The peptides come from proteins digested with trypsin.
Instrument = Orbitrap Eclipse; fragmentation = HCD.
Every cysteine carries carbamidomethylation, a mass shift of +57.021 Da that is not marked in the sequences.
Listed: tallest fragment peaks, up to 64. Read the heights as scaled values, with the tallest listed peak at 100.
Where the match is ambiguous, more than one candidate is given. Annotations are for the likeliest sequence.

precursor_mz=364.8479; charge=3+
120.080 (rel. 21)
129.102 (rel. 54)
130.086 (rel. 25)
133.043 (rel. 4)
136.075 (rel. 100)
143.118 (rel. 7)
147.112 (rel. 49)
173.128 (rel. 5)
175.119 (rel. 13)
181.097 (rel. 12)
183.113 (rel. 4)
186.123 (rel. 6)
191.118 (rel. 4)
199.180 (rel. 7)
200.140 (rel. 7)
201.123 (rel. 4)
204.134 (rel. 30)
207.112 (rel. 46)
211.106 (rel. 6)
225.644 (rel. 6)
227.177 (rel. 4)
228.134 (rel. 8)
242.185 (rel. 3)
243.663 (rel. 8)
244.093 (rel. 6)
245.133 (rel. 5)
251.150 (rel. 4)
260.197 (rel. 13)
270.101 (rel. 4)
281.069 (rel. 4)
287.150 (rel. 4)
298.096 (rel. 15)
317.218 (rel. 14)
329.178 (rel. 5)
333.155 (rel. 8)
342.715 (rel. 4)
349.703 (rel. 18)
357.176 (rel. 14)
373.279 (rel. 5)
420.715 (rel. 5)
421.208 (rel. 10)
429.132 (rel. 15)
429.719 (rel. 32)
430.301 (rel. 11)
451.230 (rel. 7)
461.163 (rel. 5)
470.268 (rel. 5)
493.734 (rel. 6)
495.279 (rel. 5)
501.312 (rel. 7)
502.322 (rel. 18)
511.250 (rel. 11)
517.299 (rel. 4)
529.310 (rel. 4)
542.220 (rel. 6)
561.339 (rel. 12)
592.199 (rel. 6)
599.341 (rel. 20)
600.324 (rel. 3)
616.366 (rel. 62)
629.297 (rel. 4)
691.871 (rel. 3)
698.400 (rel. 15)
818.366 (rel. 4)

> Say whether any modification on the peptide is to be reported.
The answer is no.

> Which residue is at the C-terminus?
K, that is, lysine.

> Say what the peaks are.
y1 at 147.112 | y2 at 204.134 | y3 at 317.218 | y4 at 430.301 | y5 at 561.339 | y6 at 698.400 | y6^2 at 349.703 | y7^2 at 429.719 | y8^2 at 511.250 | y1-H2O at 129.102 | y1-NH3 at 130.086 | y2-H2O at 186.123 | y7-NH3^2 at 421.208 | a2 at 207.112 | int. ML at 245.133 | int. CH-CO at 270.101 | int. CH at 298.096 | int. CHML at 542.220 | int. YCHM at 592.199 | immonium C(cam) at 133.043 | immonium Y at 136.075

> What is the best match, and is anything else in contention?
AYCHMLLGK
Estimated probability: 99%

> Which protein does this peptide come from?
Protein SGT1 homolog (Sugt1, A0A8C2MWC2), residues 52 to 60.

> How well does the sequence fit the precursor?
The error is -3.4 ppm, given a calculated m/z of 364.8491.

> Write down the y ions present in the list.
y1, y2, y3, y4, y5, y6, y7 and y8.

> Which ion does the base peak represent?
The ion immonium Y accounts for m/z 136.075: the immonium ion of tyrosine.